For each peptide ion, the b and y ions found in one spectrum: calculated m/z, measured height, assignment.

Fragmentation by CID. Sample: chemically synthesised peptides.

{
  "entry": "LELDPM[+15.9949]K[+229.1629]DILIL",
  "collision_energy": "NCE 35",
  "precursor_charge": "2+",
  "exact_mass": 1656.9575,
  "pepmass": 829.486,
  "peakList": [[356.218,2,"b3"],[358.270,1,"y3"],[471.245,3,"b4"],[472.323,3,"y6++"],[536.799,1,"b7++"],[568.298,1,"b5"],[586.381,9,"y5"],[594.313,16,"b8++"],[650.855,34,"b9++"],[651.881,15,"y9++"],[707.397,100,"b10++"],[708.423,57,"y10++"],[715.333,2,"b6"],[763.939,95,"b11++"],[772.944,7,"y11++"],[943.639,2,"y6"],[1072.591,2,"b7"],[1187.618,7,"b8"],[1300.702,5,"b9"],[1302.754,1,"y9"],[1413.786,2,"b10"]]
}

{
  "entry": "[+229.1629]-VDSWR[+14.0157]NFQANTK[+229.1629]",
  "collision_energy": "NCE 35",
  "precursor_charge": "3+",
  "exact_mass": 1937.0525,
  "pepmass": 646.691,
  "peakList": [[329.239,6,"b1"],[376.276,11,"y1"],[444.266,44,"b2"],[477.323,13,"y2"],[501.272,8,"b6++"],[526.290,1,"y7++"],[531.298,7,"b3"],[574.806,7,"b7++"],[591.366,20,"y3"],[611.349,5,"y8++"],[638.835,10,"b8++"],[662.403,23,"y4"],[674.354,5,"b9++"],[704.388,5,"y9++"],[717.377,15,"b4"],[731.375,9,"b10++"],[747.904,100,"y10++"],[781.899,4,"b11++"],[790.462,16,"y5"],[805.418,25,"y11++"],[887.494,1,"b5"],[937.530,8,"y6"],[1051.573,6,"y7"]]
}

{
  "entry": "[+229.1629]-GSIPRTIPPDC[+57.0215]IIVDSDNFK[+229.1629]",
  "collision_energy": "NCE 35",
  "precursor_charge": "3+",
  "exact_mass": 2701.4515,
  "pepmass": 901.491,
  "peakList": [[287.192,1,"b1"],[370.734,4,"b5++"],[374.224,1,"b2"],[376.276,16,"y1"],[421.258,1,"b6++"],[477.740,4,"y6++"],[487.308,7,"b3"],[523.344,7,"y2"],[526.327,3,"b8++"],[527.274,1,"y7++"],[574.853,1,"b9++"],[583.816,7,"y8++"],[584.361,3,"b4"],[632.367,100,"b10++"],[637.387,30,"y3"],[640.358,3,"y9++"],[712.382,26,"b11++"],[720.374,1,"y10++"],[740.462,6,"b5"],[752.414,13,"y4"],[768.924,32,"b12++"],[777.887,4,"y11++"],[825.466,54,"b13++"],[826.414,32,"y12++"],[839.446,54,"y5"],[841.509,12,"b6"],[874.940,48,"y13++"],[931.482,3,"y14++"],[932.514,64,"b15++"],[954.473,39,"y6"],[976.030,4,"b16++"],[982.006,1,"y15++"],[1033.543,42,"b17++"],[1051.646,1,"b8"],[1053.541,19,"y7"],[1060.056,1,"y16++"],[1090.565,9,"b18++"],[1108.583,6,"y17++"],[1148.699,3,"b9"],[1164.099,9,"b19++"],[1165.125,7,"y18++"],[1166.625,13,"y8"],[1208.641,1,"y19++"],[1263.726,7,"b10"],[1279.710,1,"y9"],[1423.756,3,"b11"],[1439.740,16,"y10"],[1536.841,3,"b12"],[1649.925,3,"b13"],[1748.873,3,"y13"]]
}

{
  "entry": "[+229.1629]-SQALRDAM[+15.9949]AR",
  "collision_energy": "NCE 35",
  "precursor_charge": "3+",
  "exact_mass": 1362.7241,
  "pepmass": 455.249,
  "peakList": [[393.191,100,"y3"],[424.724,100,"y7++"],[445.261,100,"b2"],[516.298,100,"b3"],[559.795,100,"b8++"],[595.313,100,"b9++"]]
}

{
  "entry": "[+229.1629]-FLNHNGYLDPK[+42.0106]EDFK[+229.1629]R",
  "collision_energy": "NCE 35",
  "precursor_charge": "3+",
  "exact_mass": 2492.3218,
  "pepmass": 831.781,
  "peakList": [[340.226,5,"y3++"],[377.239,2,"b1"],[397.740,2,"y4++"],[428.237,1,"b5++"],[456.748,2,"b6++"],[490.323,1,"b2"],[594.822,2,"b8++"],[595.840,100,"y7++"],[604.366,3,"b3"],[652.335,3,"b9++"],[653.354,2,"y8++"],[679.445,3,"y3"],[709.896,1,"y9++"],[741.424,2,"b4"],[791.427,1,"y10++"],[794.472,2,"y4"],[819.938,1,"y11++"],[855.467,1,"b5"],[876.960,2,"y12++"],[923.515,2,"y5"],[945.489,2,"y13++"],[1002.510,4,"y14++"],[1059.052,2,"y15++"],[1075.552,2,"b7"],[1160.112,2,"b15++"],[1188.636,1,"b8"],[1190.673,6,"y7"],[1303.663,25,"b9"],[1305.700,6,"y8"]]
}

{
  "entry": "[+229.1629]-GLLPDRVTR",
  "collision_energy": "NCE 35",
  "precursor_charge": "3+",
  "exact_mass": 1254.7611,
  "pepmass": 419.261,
  "peakList": [[175.119,11,"y1"],[266.172,100,"y4++"],[276.167,7,"y2"],[287.192,3,"b1"],[372.212,11,"y6++"],[375.235,17,"y3"],[400.276,44,"b2"],[428.754,1,"y7++"],[441.274,13,"b6++"],[485.296,9,"y8++"],[490.808,2,"b7++"],[513.360,53,"b3"],[531.336,4,"y4"],[541.332,20,"b8++"],[725.440,36,"b5"],[743.416,1,"y6"]]
}

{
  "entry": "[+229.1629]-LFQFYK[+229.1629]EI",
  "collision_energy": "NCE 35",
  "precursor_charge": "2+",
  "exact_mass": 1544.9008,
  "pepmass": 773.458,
  "peakList": [[343.254,37,"b1"],[490.323,20,"b2"],[528.800,26,"y6++"],[602.334,3,"y7++"],[618.402,39,"y3"],[643.389,50,"b6++"],[707.910,100,"b7++"],[781.466,13,"y4"],[928.534,43,"y5"],[1056.593,21,"y6"],[1203.661,44,"y7"]]
}

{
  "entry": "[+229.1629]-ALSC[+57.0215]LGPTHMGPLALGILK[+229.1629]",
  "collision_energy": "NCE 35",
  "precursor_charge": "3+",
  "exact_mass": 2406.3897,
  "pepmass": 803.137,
  "peakList": [[301.207,4,"b1"],[330.236,1,"y4++"],[376.276,35,"y1"],[414.291,5,"b2"],[489.360,39,"y2"],[501.323,4,"b3"],[527.365,5,"y8++"],[555.876,2,"y9++"],[583.813,43,"b9++"],[602.444,19,"y3"],[621.396,15,"y10++"],[649.333,77,"b10++"],[659.465,94,"y4"],[661.354,13,"b4"],[677.844,74,"b11++"],[689.926,19,"y11++"],[726.370,10,"b12++"],[740.450,4,"y12++"],[772.549,74,"y5"],[774.438,34,"b5"],[782.912,71,"b13++"],[788.976,15,"y13++"],[817.487,13,"y14++"],[818.431,100,"b14++"],[831.460,24,"b6"],[843.586,31,"y6"],[874.029,8,"y15++"],[874.973,83,"b15++"],[903.484,47,"b16++"],[928.512,2,"b7"],[954.044,3,"y16++"],[956.671,5,"y7"],[960.026,26,"b17++"],[997.560,8,"y17++"],[1016.568,30,"b18++"],[1029.560,31,"b8"],[1053.723,42,"y8"],[1110.745,67,"y9"],[1166.619,15,"b9"],[1241.785,19,"y10"],[1297.659,6,"b10"],[1354.681,4,"b11"],[1451.734,1,"b12"]]
}